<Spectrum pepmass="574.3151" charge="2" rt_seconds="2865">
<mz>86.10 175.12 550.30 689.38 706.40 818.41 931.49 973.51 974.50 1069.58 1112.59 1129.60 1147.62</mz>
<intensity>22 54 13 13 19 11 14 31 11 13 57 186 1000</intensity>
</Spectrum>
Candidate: QALERVFER
ID confidence: 90%
Mods: none | Calculated mass: 1146.6146 Da | Share of listed intensity explained: 82% | Precursor neutral mass: 1146.616 Da | Order taken from the database: Q1-E4, V6-E8
Interpreted peaks: y1 (175.12); y4 (550.30); y5 (706.40); b8 (973.51); y5-NH3 (689.38); y6-NH3 (818.41); y7-NH3 (931.49); prec (1147.62); imm. L/I (86.10)

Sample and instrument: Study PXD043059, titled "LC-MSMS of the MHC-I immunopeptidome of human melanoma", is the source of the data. Biological source: Homo sapiens. These are peptides measured without any protease digest. Analysis was carried out on orbitrap.